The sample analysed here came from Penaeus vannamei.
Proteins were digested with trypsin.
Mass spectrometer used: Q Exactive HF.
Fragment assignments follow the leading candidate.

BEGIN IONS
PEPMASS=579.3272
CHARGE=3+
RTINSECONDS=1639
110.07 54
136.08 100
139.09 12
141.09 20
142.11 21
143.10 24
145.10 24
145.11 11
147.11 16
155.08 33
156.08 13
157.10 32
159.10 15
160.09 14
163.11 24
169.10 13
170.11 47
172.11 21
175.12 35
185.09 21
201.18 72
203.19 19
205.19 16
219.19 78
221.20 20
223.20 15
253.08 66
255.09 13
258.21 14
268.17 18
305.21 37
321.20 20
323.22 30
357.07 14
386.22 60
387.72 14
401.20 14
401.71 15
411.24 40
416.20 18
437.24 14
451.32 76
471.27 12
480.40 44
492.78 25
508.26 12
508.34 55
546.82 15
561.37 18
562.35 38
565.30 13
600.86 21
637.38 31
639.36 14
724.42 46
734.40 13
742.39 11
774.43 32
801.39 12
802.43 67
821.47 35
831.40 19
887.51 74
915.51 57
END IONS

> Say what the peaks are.
451.32 (y1 +K[+304.2054]); 508.34 (y2 +G); 637.38 (y3 +E); 724.42 (y4 +S); 821.47 (y5 +P); 411.24 (y5++); 471.27 (b4); 639.36 (b6 +PA); 802.43 (b7 +Y); 401.71 (b7++); 915.51 (b8 +L); 774.43 (a7); 887.51 (a8); 136.08 (immonium Y)

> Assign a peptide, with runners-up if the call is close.
LSNRPAYLPSEGK[+304.2054]
Probability: 99%